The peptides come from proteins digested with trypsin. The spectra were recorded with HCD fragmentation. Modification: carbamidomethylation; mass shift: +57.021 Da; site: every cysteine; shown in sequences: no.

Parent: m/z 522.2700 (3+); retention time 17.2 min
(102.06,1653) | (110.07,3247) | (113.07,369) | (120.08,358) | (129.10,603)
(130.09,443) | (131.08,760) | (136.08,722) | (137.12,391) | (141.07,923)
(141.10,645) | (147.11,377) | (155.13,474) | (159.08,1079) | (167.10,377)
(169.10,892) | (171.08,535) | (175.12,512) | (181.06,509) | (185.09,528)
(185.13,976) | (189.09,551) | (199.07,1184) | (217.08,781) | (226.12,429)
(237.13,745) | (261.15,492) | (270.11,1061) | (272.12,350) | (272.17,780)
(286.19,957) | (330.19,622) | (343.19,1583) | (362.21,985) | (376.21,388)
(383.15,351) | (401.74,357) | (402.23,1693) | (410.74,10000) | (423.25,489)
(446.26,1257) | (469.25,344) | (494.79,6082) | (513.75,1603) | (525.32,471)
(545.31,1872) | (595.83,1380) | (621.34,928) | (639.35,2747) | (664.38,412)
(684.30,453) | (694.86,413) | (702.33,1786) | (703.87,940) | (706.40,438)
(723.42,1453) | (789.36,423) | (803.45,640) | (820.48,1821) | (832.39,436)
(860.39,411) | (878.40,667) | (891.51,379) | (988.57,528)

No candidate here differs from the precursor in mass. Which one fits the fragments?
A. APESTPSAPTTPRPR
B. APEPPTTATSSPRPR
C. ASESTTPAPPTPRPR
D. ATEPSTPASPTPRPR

The answer is C, ASESTTPAPPTPRPR.

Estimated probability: 0.99
Matched peaks: 175.12 y1, 272.17 y2, 525.32 y4, 723.42 y6, 362.21 y6^2, 820.48 y7, 410.74 y7^2, 891.51 y8, 446.26 y8^2, 988.57 y9, 494.79 y9^2, 545.31 y10^2, 595.83 y11^2, 639.35 y12^2, 703.87 y13^2, 159.08 b2, 706.40 y6-NH3, 803.45 y7-NH3, 401.74 y7-H2O^2, 402.23 y7-NH3^2, 694.86 y13-H2O^2, 141.07 b2-H2O, 270.11 b3-H2O, 131.08 a2, 141.10 internal PA-CO, 169.10 internal PA, 171.08 internal ST-H2O, 189.09 internal ST, 199.07 internal SE-H2O, 217.08 internal SE, 102.06 Imm-E